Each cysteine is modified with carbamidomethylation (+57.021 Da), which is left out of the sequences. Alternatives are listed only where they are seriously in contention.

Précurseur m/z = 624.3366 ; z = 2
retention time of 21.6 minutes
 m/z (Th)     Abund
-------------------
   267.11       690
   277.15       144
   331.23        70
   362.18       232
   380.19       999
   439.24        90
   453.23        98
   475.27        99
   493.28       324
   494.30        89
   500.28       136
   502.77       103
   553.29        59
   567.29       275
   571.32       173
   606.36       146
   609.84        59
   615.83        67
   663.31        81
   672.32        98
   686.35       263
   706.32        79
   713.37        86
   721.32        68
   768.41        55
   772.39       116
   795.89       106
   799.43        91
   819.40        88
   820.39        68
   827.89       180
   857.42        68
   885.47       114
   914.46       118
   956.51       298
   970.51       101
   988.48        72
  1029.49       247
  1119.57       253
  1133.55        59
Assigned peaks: 331.23 y3 +ALK | 494.30 y4 +Y | 772.39 y6 +YD | 885.47 y7 +I | 956.51 y8 +A | 1119.57 y9 +Y | 988.48 b8 | 615.83 precursor-NH3++
Potential peptides:
1. KYAIYDYALK, probability 0.99
Mods: none | Theoretical neutral mass: 1246.6598 Da | Error: -0.9 ppm | Backbone bonds with an ion: 7 of 9 | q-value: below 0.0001 | Protein match: D-alanine-D-alanine ligase family protein (MXAN_4097, Q1D4Z8) | Taxon: Myxococcus xanthus | Residues the ladder does not order: Y5-D6, L9-K10
Apparently also in the isolation window: AFDDLDAPVER, charge 2, m/z 624.30; its peaks: 500.28 y4 | 571.32 y5 | 686.35 y6 | 799.43 y7 | 914.46 y8 | 1029.49 y9

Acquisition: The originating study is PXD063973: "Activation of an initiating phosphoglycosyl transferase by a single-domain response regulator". Species sampled: Myxococcus xanthus DK 1622. Sample details: strain: DK1622 background; material: cells. Protease for the digest: trypsin. Instrument = Orbitrap Exploris 480; fragmentation = HCD.